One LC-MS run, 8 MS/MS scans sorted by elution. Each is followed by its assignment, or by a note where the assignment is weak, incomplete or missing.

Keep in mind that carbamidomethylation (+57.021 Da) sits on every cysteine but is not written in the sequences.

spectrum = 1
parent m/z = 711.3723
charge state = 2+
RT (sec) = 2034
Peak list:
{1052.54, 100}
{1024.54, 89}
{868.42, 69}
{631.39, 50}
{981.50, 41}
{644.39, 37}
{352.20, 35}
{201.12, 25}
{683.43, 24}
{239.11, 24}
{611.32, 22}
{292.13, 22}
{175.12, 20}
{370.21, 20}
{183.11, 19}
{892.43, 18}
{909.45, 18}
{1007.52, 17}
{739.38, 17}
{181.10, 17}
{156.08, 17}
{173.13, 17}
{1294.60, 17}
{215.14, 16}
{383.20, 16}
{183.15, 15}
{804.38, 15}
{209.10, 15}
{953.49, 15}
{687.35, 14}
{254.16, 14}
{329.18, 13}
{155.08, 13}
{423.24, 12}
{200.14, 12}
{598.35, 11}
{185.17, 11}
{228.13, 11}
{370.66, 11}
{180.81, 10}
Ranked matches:
#1 RPEVEQELAHTL (99%)
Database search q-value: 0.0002
Termini: one end was not made by the enzyme
What each peak is:
1052.54,b9
1024.54,a9
868.42,b7
981.50,b8
352.20,y3-H2O
611.32,b5
370.21,y3
739.38,b6
215.14,y2-H2O
254.16,b2
423.24,y4-H2O

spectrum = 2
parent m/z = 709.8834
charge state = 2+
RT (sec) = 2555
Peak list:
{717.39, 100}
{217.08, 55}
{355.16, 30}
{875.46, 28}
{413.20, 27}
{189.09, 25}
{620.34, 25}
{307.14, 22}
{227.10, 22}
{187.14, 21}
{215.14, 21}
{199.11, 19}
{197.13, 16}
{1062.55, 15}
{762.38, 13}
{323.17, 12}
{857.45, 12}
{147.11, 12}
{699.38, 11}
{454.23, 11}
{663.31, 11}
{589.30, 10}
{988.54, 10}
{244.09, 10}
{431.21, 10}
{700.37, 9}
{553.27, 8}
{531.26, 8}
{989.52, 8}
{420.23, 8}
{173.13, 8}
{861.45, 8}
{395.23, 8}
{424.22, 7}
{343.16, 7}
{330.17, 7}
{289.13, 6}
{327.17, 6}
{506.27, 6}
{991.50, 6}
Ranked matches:
#1 SEITIGTPPQTFK (90%)
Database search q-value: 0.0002
Termini: one end was not made by the enzyme
What each peak is:
717.39,y6
217.08,b2
875.46,y8
413.20,b4-H2O
189.09,a2
620.34,y5
187.14,internal IT-CO
215.14,internal IT
199.11,internal TP
197.13,internal IT-H2O
323.17,internal PPQ
857.45,y8-H2O
147.11,y1
699.38,y6-H2O
988.54,y9
431.21,b4
700.37,y6-NH3
395.23,y3
424.22,internal TPPQ
330.17,b3
327.17,internal PQT

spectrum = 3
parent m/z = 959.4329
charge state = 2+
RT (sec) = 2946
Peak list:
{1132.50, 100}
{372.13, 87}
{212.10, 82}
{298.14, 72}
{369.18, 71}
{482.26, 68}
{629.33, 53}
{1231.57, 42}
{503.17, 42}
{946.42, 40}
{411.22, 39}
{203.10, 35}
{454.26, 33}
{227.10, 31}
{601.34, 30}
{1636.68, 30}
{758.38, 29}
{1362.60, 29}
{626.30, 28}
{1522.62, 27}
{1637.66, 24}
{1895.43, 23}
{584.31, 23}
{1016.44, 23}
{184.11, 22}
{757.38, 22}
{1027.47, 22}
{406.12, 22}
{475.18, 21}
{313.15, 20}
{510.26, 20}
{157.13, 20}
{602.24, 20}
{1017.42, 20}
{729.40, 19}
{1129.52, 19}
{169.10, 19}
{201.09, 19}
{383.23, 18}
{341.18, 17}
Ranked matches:
#1 ALPNCMVWRPADGNETS (90%)
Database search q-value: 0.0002
Termini: one end was not made by the enzyme
What each peak is:
1132.50,y10
372.13,internal PNC
1231.57,y11
503.17,internal PNCM
946.42,y9
1636.68,y14
1362.60,y12
406.12,internal NCM
157.13,a2
602.24,internal PNCMV

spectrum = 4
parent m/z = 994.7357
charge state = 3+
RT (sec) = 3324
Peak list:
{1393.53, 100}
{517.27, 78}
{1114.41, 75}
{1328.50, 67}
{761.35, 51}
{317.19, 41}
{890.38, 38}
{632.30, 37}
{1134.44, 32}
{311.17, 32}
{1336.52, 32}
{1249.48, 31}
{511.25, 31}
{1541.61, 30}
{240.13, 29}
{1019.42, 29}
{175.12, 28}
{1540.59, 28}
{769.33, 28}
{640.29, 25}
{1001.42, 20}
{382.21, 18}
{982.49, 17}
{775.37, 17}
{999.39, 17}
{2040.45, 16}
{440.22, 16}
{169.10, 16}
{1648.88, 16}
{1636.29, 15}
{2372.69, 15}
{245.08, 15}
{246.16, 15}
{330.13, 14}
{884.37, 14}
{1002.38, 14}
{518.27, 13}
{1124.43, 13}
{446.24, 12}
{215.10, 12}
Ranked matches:
#1 APAAAEEEDDDVDLFGSDDEEEDAEAAR at M+1 (99%)
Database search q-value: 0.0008
What each peak is:
1393.53,y13
517.27,y5
1114.41,b11
1328.50,b13
761.35,y7
317.19,y3
890.38,y8
632.30,y6
1134.44,y10
311.17,b4
1336.52,y12
1249.48,y11
511.25,b6
240.13,b3
1019.42,y9
175.12,y1
1540.59,y14
769.33,b8
640.29,b7
1001.42,y9-H2O
382.21,b5
999.39,b10
169.10,b2
245.08,internal ED
246.16,y2
330.13,internal AEE
884.37,b9
446.24,y4
215.10,internal DV

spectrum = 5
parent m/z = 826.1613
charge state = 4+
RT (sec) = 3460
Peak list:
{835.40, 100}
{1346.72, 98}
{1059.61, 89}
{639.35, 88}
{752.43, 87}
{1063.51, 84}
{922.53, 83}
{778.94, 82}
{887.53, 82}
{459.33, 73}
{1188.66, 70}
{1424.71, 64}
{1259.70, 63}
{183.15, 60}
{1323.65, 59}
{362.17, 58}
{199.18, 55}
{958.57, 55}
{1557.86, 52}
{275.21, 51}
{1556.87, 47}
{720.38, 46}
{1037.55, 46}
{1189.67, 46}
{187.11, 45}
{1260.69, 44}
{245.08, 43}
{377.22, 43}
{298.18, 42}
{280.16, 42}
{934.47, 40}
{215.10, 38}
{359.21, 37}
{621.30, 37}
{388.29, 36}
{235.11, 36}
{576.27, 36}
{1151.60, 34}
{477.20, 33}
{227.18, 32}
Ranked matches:
#1 MKVDFVDVEYADENSPLSAETASQNVALKK at M+3 (98%)
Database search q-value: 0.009
What each peak is:
835.40,b7
1346.72,y13
1059.61,y10
1063.51,b9
778.94,y15++
887.53,y8
459.33,y4
1188.66,y11
1259.70,y12
362.17,internal VDF
958.57,y9
1557.86,y15 13C
275.21,y2
1556.87,y15
720.38,b6
187.11,internal VD-CO
245.08,internal DE
298.18,internal SPL
280.16,internal SPL-H2O
934.47,b8
215.10,internal VD
359.21,b3
621.30,b5
388.29,y3
235.11,internal YA
477.20,internal DFVD

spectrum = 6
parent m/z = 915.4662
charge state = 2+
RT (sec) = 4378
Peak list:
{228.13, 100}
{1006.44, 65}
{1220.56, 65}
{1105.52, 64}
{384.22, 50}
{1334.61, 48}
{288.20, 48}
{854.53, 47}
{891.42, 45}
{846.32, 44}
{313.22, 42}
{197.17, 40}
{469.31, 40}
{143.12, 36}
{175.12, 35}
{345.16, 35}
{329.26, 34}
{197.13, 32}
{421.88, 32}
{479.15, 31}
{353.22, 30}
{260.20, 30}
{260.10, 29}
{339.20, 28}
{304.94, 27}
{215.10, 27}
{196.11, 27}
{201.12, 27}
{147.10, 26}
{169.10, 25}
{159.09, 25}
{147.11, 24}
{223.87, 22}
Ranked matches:
#1 GVIGGLLDVDCDENIIK (90%)
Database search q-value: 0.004
Termini: one end was not made by the enzyme
What each peak is:
228.13,internal IGG
1006.44,y8
1220.56,y10
1105.52,y9
384.22,b5
891.42,y7
469.31,y4-H2O
260.20,y2
147.11,y1

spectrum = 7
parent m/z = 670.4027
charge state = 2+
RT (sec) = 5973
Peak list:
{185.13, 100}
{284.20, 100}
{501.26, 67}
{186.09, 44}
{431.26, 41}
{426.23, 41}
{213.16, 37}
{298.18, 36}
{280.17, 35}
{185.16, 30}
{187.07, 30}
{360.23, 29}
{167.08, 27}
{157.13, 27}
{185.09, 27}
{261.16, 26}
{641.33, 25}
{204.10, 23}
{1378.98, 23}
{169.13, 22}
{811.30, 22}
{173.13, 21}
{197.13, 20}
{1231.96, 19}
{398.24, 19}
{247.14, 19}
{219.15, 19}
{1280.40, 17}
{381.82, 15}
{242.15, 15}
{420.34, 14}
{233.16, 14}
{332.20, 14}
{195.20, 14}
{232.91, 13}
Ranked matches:
#1 AIVIFVPVPSLQG (75%)
What each peak is:
185.13,b2
284.20,b3
501.26,y5
186.09,y2-H2O
426.23,internal PSLQ
298.18,internal PSL
280.17,internal PSL-H2O
187.07,y2-NH3
360.23,internal VIF
157.13,a2
204.10,y2

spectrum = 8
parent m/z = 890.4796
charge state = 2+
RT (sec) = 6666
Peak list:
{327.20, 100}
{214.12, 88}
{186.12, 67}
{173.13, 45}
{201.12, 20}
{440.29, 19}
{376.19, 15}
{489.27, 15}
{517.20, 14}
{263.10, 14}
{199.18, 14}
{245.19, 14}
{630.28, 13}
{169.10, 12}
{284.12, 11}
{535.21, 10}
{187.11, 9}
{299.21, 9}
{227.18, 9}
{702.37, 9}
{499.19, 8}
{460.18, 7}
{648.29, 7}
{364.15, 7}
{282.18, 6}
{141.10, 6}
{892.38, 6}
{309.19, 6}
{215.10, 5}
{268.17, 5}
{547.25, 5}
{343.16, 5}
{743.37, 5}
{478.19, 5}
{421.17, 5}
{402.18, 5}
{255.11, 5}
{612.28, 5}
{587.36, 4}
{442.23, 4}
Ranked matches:
#1 NVLIFDLGGGTFDVSLL (90%)
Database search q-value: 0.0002
Termini: one end was not made by the enzyme
What each peak is:
327.20,b3
214.12,b2
186.12,a2
173.13,internal SL-CO
201.12,internal SL
440.29,b4
376.19,internal IFD
489.27,internal LIFD
263.10,internal FD
245.19,y2
169.10,internal VS-H2O
187.11,internal VS
299.21,a3
227.18,y2-H2O
364.15,internal TFD
309.19,b3-H2O
215.10,internal DV
343.16,internal DLGG
421.17,internal GTFD
587.36,b5

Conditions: The sample was taken from Madurella mycetomatis. Sample details: strain: MM55; material: mycelia; treatment: iron limitation; time: 7 days; medium: iron-deplete yeast nitrogen base with glucose and glutamine, pH 6.5; extract: SDS lysate, FASP tryptic digest. Digest: trypsin. Which instrument and fragmentation? Q Exactive and HCD.